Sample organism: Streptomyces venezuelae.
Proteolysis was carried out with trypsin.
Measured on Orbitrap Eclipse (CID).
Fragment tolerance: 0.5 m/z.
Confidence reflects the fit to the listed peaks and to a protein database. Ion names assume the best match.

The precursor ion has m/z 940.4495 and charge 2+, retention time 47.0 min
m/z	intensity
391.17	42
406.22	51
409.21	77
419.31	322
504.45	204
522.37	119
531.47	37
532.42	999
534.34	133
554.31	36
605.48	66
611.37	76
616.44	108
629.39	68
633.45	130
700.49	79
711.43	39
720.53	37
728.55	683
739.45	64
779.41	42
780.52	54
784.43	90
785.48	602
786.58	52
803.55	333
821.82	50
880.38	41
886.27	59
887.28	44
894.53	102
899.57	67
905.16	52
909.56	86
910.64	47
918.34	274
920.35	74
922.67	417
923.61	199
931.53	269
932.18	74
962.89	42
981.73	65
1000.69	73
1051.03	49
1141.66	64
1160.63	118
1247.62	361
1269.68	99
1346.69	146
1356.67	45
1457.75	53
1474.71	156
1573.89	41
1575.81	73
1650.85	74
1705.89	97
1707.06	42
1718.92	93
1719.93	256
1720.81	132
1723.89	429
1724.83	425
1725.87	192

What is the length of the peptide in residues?
Residue count: 14.

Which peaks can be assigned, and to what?
m/z 406.22: b1+
m/z 534.34: b2+
m/z 605.48: a3+
m/z 611.37: y5+
m/z 616.44: b3-NH3+
m/z 633.45: b3+
m/z 720.53: b4+
m/z 739.45: y7+
m/z 899.57: y8+
m/z 931.53: parent-H2O++
m/z 981.73: b6+
m/z 1141.66: b7+
m/z 1160.63: y10+
m/z 1247.62: y11+
m/z 1269.68: b9+
m/z 1346.69: y12+
m/z 1356.67: b10+
m/z 1457.75: y13-NH3+
m/z 1474.71: y13+
m/z 1705.89: b13+
m/z 1707.06: b13+ M+1

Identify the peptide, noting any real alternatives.
(+304.21)-TQVSC(+57.02)TC(+57.02)GASFTTR
Conf.: firm, 99%

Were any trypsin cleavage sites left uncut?
Zero missed sites.